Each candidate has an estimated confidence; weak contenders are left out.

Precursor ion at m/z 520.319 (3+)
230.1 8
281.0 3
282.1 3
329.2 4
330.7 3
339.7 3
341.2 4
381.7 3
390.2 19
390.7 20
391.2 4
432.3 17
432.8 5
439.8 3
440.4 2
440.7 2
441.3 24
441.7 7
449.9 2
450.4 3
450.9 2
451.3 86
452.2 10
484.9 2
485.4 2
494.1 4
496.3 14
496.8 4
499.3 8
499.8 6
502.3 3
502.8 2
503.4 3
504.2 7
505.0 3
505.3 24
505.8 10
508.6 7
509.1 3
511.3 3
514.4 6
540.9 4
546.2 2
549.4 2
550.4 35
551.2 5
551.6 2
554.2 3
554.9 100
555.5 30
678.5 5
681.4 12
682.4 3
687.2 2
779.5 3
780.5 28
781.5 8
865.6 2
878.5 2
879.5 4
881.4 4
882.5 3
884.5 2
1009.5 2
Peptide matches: {"[TMTpro]-NYVVTQVK[TMTpro]": 0.99}
Formula: C59[13C]14H121N13[15N]4O19 | Cleavages seen: 5 of 7 | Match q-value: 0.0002 | Source protein: Phage tail sheath protein FI (KY5_5461c, A0A291QFI6) | Stretches of unproven order: N1-V3
Peaks accounted for: 390.2 y4^2 | 432.3 b5-H2O^2 | 439.8 y5^2 | 441.3 b5^2 | 451.3 y1 | 452.2 y1+i | 496.3 b6-H2O^2 | 505.3 b6^2 | 550.4 y2 | 551.2 y2+i | 554.9 b7^2 | 678.5 y3 | 681.4 b3 | 682.4 b3+i | 779.5 y4 | 780.5 b4 | 781.5 b4+i | 878.5 y5 | 881.4 b5 | 1009.5 b6

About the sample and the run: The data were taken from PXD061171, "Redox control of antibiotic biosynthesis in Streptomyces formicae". Biological source: Streptomyces formicae. Recorded for this sample: material: whole-cell biomass; medium: SFM agar; time: 5 days growth. The peptides come from proteins digested with trypsin. Mass spectrometer Orbitrap Eclipse, fragmentation CID. Low-resolution MS/MS; allow 0.5 m/z on fragment masses.